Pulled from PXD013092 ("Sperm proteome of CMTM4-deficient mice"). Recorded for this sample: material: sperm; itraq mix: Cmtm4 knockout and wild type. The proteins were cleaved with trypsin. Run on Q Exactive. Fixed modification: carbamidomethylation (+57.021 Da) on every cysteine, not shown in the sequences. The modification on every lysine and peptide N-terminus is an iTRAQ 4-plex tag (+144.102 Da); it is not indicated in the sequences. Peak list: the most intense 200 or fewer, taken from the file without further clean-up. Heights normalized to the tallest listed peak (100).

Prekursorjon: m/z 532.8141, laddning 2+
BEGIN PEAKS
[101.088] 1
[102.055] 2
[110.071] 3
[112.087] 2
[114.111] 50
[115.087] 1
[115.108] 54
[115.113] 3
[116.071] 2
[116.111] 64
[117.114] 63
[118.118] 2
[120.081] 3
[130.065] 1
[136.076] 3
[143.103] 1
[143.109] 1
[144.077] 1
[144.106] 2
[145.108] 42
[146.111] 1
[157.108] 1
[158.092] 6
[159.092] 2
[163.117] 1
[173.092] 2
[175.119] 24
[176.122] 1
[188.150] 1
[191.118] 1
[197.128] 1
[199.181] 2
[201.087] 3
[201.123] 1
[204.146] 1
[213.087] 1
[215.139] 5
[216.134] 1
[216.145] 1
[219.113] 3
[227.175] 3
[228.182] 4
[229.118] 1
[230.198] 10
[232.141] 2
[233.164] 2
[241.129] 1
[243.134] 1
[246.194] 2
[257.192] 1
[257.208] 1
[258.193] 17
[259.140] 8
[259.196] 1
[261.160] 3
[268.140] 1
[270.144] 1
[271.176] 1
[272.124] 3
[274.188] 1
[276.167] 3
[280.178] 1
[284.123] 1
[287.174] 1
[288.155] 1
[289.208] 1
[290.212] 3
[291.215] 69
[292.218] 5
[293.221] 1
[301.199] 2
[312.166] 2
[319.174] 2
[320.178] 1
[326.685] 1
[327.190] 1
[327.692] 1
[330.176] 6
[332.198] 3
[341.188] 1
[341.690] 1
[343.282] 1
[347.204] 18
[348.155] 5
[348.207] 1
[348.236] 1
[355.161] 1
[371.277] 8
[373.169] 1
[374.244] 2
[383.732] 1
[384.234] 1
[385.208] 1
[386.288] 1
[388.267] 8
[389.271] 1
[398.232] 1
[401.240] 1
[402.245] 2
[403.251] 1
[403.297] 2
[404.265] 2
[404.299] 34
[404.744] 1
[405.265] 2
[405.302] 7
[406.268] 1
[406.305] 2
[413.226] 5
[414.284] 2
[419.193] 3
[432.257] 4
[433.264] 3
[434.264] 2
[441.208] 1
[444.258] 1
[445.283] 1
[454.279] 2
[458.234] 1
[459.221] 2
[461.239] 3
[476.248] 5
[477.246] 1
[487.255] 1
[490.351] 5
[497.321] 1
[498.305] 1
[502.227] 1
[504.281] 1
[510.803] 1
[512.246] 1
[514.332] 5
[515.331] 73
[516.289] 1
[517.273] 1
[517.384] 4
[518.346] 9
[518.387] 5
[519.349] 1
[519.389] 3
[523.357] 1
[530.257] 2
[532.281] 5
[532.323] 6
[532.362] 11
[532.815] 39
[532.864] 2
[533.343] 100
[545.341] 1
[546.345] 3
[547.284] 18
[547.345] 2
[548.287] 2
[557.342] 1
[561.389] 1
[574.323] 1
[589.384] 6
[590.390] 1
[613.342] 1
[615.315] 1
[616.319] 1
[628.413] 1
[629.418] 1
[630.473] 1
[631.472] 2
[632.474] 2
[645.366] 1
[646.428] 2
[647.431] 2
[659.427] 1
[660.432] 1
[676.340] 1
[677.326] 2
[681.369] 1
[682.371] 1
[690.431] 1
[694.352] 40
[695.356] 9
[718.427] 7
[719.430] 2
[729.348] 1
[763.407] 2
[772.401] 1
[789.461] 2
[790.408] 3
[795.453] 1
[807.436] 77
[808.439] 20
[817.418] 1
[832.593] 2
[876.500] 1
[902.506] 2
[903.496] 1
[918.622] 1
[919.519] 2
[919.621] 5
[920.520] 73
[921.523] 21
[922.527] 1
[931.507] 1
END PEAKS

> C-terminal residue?
Arginine [R].

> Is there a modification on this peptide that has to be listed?
No, none.

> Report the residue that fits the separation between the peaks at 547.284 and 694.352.
The gap comes to 147.068. The residue that fits is phenylalanine (F), residue mass 147.068.

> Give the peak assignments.
175.119 = y1 +R | 276.167 = y2 +T | 347.204 = y3 +A | 476.248 = y4 +E | 547.284 = y5 +A | 694.352 = y6 +F | 807.436 = y7 +L | 258.193 = b1 +I | 371.277 = b2 +L | 518.346 = b3 +F | 589.384 = b4 +A | 718.427 = b5 +E | 789.461 = b6 +A | 157.108 = y1-18 | 158.092 = y1-17 | 259.140 = y2-17 | 330.176 = y3-17 | 458.234 = y4-18 | 459.221 = y4-17 | 530.257 = y5-17 | 676.340 = y6-18 | 677.326 = y6-17 | 790.408 = y7-17 | 230.198 = a1 | 343.282 = a2 | 490.351 = a3 | 561.389 = a4 | 690.431 = a5 | 532.815 = prec^2 | 272.124 = int(AEA) | 332.198 = int(LFA) | 348.155 = int(FAE) | 373.169 = int(AEAT) | 419.193 = int(FAEA) | 461.239 = int(LFAE) | 102.055 = immonium E | 112.087 = immonium R-17 | 120.081 = immonium F | 145.108 = intact tag | 114.111 = reporter ion | 115.108 = reporter ion | 115.113 = reporter ion | 116.111 = reporter ion | 117.114 = reporter ion | 118.118 = reporter ion 13C | 146.111 = intact tag 13C | 176.122 = y1 13C | 259.196 = b1 13C | 348.207 = y3 13C | 519.349 = b3 13C | 548.287 = y5 13C | 590.390 = b4 13C | 695.356 = y6 13C | 719.430 = b5 13C | 808.439 = y7 13C

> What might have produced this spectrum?
ILFAEATR [0.99]

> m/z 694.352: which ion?
The ion y6 accounts for m/z 694.352: the last 6 residues (FAEATR), charge 1+.

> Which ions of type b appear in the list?
b1, b2, b3, b4, b5 and b6.

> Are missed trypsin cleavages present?
No, none.